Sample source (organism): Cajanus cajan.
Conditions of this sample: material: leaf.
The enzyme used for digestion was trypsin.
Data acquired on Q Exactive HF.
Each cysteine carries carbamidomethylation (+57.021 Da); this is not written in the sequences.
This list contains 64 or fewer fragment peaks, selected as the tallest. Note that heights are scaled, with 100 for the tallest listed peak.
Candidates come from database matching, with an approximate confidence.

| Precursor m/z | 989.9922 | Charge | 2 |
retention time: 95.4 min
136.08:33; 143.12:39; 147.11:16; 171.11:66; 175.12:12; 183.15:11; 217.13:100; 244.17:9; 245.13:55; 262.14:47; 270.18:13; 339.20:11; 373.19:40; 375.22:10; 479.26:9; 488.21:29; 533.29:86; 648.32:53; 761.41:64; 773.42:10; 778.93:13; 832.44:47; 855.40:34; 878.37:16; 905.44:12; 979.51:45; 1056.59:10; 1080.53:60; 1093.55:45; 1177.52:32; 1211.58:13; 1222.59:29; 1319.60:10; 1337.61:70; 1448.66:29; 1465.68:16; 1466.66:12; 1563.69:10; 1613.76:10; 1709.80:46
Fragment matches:
  143.12 a(2)+
  147.11 y(1)+
  171.11 b(2)+
  217.13 int. PF-CO
  245.13 int. PF
  262.14 y(2)+
  270.18 b(3)+
  373.19 int. PFQ
  375.22 y(3)+
  488.21 int. PFQD
  533.29 y(5)+
  648.32 y(6)+
  761.41 y(7)+
  832.44 y(8)+
  855.40 y(15)++
  979.51 y(9)+
  1093.55 y(10)+
  1222.59 y(11)+
  1319.60 y(12)-H2O+
  1337.61 y(12)+
  1448.66 y(13)-NH3+
  1465.68 y(13)+
  1709.80 y(15)+
Interpretation: GIVPFQDENFALDGTLDK
How sure: 0.99
Runners-up: none in contention
PTMs: none
Molecular formula: C89H135N21O30
Theoretical neutral mass: 1977.9684 Da
Precursor error: +0.7 ppm
Backbone bonds with an ion: 14 of 17
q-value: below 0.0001
Organism: Cajanus cajan
Stretches of unproven order: G1-I2, P4-F5, G14-T15